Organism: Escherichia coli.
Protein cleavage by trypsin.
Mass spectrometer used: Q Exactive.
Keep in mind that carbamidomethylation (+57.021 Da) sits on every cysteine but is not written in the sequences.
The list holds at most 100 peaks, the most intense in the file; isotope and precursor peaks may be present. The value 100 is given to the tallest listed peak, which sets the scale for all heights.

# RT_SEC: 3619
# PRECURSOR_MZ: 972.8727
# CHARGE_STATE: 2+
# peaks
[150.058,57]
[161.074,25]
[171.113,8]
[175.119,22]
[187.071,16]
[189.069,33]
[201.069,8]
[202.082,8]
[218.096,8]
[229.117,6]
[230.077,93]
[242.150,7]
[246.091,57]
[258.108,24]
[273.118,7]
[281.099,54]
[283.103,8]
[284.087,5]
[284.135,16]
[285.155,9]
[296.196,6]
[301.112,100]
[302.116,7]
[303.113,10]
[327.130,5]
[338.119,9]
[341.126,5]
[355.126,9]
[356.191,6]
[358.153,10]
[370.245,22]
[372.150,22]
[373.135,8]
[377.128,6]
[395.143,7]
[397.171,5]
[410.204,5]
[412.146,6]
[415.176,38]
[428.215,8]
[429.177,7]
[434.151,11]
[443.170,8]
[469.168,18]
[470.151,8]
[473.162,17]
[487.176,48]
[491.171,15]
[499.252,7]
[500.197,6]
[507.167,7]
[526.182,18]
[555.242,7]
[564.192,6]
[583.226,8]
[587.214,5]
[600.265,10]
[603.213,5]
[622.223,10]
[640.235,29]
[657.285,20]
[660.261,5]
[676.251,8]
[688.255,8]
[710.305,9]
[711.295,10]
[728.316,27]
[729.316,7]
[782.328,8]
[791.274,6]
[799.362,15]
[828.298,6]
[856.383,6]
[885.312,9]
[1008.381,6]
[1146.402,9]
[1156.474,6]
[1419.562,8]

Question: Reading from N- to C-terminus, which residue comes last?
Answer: The residue is methionine (M).

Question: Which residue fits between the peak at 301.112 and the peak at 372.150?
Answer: Spacing 71.038 -> alanine (A), residue mass 71.037.

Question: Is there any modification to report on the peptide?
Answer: Yes, oxidation on M12.

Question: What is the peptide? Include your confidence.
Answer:
- NDAADLGAAGGM[+15.9949]GGMGGMGGMM [95%]

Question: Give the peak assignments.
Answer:
150.058 y1
161.074 GM-CO internal
171.113 LG internal
187.071 DA internal
189.069 GM internal
202.082 a2
229.117 DL internal
230.077 b2
242.150 LGA internal
246.091 GGM internal
258.108 DAA internal
273.118 a3
281.099 y2
283.103 b3-H2O
284.087 b3-NH3
301.112 b3
302.116 b3 isotope
303.113 GGMG internal
338.119 y3
355.126 b4-NH3
372.150 b4
373.135 DAAD internal
377.128 y4-H2O
395.143 y4
469.168 b5-H2O
470.151 b5-NH3
487.176 b5
526.182 y5
583.226 b6-NH3
600.265 b6
640.235 y7
657.285 b7
710.305 b8-H2O
711.295 b8-NH3
728.316 b8
729.316 b8 isotope
782.328 b9-NH3
799.362 b9
828.298 y9
856.383 b10
885.312 y10
1146.402 y13
1156.474 b14-H2O
1419.562 b17